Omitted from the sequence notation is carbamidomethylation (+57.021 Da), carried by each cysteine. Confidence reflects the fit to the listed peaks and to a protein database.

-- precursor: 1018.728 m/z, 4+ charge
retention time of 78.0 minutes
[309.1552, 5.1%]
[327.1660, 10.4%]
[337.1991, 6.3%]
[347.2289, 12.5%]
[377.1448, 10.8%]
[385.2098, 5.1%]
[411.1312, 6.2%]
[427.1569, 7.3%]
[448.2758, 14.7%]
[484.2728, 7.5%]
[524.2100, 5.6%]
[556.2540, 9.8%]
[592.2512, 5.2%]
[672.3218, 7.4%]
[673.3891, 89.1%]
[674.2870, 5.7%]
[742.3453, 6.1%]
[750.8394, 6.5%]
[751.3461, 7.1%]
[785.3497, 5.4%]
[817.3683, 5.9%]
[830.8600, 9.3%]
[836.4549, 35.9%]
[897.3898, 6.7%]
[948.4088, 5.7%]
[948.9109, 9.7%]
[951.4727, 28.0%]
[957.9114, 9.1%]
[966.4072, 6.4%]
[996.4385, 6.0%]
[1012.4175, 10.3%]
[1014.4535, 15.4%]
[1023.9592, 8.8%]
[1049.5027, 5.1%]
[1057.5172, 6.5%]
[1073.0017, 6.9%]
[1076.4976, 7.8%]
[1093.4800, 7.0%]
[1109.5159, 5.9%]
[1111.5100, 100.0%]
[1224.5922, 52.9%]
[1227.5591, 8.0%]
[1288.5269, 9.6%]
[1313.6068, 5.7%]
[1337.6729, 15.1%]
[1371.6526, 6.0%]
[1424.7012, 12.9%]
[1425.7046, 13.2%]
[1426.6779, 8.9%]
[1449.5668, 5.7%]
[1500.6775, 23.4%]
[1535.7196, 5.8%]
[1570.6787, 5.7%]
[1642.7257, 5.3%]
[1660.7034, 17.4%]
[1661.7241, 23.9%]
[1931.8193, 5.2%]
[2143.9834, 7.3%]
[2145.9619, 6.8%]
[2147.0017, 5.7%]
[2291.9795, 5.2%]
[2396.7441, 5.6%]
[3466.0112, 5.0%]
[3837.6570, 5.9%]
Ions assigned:
| m/z | ion |
|---|---|
| 1111.5100 | y9 |
| 673.3891 | y6 |
| 1224.5922 | b11 |
| 836.4549 | y7 |
| 951.4727 | y8 |
| 1500.6775 | b13 |
| 1660.7034 | b14 |
| 1014.4535 | precursor-NH3⁴⁺ |
| 1337.6729 | y11 |
| 448.2758 | y4 |
| 1425.7046 | y12 isotope |
| 1424.7012 | y12 |
| 347.2289 | y3 |
| 377.1448 | int(FND) |
| 327.1660 | int(PQT) |
| 556.2540 | b10²⁺ |
| 830.8600 | b14²⁺ |
| 957.9114 | b17-NH3²⁺ |
| 484.2728 | int(PSSLV) |
| 2143.9834 | b19 |
| 751.3461 | b13²⁺ isotope |
| 1093.4800 | b10-H2O |
| 897.3898 | b8 |
| 750.8394 | b13²⁺ |
| 966.4072 | b17²⁺ |
| 337.1991 | y6²⁺ |
| 1371.6526 | b12 |
| 996.4385 | b9 |
| 1535.7196 | y13-NH3 |
| 1642.7257 | b14-H2O |
| 1931.8193 | b17 |
| 385.2098 | int(PSSL) |
| 309.1552 | int(PQT-H2O) |
Sequences that fit:
1. VLSCQN(deam)GHVDIFECPSSLVFNDQSLICDYPQTSLK 0.85
2. VLSCQ(deam)NGHVDIFECPSSLVFNDQSLICDYPQTSLK 0.05
These differ only in where the modification sits.
PTMs: deamidation on N6
Elemental formula: C176H271N45O60S3
Monoisotopic mass: 4070.8700 Da
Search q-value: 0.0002

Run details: The proteins had been digested by trypsin. Fragmentation type: HCD.